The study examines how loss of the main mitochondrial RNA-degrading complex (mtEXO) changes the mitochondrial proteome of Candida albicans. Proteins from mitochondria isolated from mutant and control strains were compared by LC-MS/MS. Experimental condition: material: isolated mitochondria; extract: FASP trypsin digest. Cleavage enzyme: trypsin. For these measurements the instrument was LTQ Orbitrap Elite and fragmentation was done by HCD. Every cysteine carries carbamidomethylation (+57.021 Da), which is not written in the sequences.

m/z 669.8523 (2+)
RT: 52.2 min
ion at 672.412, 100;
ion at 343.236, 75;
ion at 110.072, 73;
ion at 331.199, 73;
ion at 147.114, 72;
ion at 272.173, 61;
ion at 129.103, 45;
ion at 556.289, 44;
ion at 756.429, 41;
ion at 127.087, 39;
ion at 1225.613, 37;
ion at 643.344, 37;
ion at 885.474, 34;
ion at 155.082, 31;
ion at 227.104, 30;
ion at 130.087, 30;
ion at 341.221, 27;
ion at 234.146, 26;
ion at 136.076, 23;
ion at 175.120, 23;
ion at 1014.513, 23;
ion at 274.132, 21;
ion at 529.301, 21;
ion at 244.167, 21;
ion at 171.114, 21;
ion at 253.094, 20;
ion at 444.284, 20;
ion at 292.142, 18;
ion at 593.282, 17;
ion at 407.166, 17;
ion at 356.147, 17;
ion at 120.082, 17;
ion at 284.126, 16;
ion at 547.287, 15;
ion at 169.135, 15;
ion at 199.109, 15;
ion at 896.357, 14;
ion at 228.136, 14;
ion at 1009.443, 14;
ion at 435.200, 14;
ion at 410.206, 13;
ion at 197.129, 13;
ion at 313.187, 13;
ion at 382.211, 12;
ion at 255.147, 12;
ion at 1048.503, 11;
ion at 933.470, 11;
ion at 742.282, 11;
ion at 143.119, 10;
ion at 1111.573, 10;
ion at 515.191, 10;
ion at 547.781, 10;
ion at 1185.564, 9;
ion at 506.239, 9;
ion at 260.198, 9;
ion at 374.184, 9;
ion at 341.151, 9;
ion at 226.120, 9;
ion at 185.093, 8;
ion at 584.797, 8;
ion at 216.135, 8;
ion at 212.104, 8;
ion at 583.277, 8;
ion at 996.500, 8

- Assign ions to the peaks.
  {"147.114": "y1 +K", "343.236": "y3 +PV", "529.301": "y5 +GE", "643.344": "y6 +N", "756.429": "y7 +L", "885.474": "y8 +E", "1014.513": "y9 +E", "1111.573": "y10 +P", "556.289": "y10++", "584.797": "y11++ +G", "1225.613": "y12 +G", "171.114": "b2 +IG", "228.136": "b3 +G", "583.277": "b6 +PEE", "129.103": "y1-H2O", "130.087": "y1-NH3", "996.500": "y9-H2O", "547.287": "y10-H2O++", "143.119": "a2", "212.104": "int(GGP)", "284.126": "int(GPE)", "356.147": "int(PEE)"}

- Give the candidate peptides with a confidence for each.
  * IGGPEELNGEPVK [almost certain, 99%]
Probably mixed in: GPHDWSTDLPSK, charge 2, m/z 670.32; its peaks: b2 155.082, y2 234.146, b3 292.142, y3 331.199, y4 444.284, b8 896.357, y8 933.470, b9 1009.443, y9 1048.503, y10 1185.564